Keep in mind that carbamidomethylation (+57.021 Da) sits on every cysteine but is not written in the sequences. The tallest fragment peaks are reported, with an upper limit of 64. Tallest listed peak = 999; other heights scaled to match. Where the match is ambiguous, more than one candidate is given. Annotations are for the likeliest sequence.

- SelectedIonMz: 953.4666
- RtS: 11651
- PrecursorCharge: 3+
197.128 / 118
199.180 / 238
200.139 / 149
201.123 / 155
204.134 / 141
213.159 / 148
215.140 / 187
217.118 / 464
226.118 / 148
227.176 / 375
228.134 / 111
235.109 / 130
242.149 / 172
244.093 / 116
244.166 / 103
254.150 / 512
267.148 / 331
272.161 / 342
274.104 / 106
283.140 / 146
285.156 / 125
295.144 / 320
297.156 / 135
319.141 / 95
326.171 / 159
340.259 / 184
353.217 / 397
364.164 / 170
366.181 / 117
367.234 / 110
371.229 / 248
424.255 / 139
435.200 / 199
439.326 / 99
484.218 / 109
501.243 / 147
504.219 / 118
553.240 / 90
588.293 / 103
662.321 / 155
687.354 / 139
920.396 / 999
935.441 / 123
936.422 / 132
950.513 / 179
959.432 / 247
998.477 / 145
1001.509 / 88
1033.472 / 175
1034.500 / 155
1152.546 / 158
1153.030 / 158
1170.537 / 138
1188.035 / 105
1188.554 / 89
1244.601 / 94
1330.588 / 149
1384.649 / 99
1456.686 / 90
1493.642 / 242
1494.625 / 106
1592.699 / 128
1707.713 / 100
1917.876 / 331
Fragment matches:
920.40 → y7
1033.47 → y8
1170.54 → y9
1330.59 → y10
1493.64 → y11
1592.70 → y12
1707.71 → y13
1917.88 → y15
959.43 → y15^2
1152.55 → y19^2
1188.04 → y20^2
1244.60 → y21^2
272.16 → b3
371.23 → b4
254.15 → b3-H2O
353.22 → b4-H2O
244.17 → a3
242.15 → LAG internal
244.09 → AGD internal
274.10 → GDT internal
326.17 → PID internal
Interpretation: GITVLAGDTLPIDVYCHIPIMCEDR - 99%
Modified residues: only the fixed ones
Theoretical neutral mass: 2857.3813 Da
Error: -1.1 ppm
Bond coverage: 12 of 24
Observed mass: 2857.378 Da

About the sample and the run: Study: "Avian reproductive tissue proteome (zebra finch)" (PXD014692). Sample from Taeniopygia guttata. Gonads dounced in RIPA buffer, 150 µg protein run on NuPAGE gel, 4 molecular-weight fractions per sample, in-gel trypsin digestion, StageTip desalting; EASY-nLC 1200 C18 215-min gradient, Q Exactive HF Top20 DDA, MaxQuant LFQ. Conditions of this sample: run type: fraction series; extract: RIPA buffer protein extract, SDS-PAGE in-gel tryptic digest. The peptides come from proteins digested with trypsin. Fragmentation mode: HCD.